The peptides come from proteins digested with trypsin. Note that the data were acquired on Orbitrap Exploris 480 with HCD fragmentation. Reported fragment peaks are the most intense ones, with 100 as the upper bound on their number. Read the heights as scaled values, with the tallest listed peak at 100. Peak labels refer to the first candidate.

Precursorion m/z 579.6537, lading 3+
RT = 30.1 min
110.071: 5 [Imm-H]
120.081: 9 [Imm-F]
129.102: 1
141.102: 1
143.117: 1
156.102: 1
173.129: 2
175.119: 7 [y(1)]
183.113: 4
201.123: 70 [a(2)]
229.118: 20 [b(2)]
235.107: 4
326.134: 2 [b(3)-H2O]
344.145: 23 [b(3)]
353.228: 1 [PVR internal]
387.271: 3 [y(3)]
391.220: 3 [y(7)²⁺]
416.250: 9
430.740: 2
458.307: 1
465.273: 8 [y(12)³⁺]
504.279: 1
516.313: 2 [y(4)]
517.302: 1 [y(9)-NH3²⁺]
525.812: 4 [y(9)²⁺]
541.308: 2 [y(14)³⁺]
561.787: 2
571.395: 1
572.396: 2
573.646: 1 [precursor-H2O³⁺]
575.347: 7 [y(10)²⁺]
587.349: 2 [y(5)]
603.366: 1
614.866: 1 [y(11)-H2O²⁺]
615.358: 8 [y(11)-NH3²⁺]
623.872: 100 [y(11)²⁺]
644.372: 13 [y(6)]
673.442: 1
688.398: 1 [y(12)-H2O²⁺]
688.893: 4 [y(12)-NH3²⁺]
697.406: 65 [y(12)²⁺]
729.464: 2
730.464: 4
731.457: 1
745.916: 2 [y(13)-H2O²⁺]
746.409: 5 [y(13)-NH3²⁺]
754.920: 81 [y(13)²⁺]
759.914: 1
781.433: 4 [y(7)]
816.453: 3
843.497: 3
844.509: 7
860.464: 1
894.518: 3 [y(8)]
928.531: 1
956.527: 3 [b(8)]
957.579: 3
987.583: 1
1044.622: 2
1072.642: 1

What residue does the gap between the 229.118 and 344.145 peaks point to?
With a residue mass of 115.027, aspartate (D) matches the gap of 115.027.

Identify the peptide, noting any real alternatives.
DLDFPVRIHGAEIVR
Confidence: very high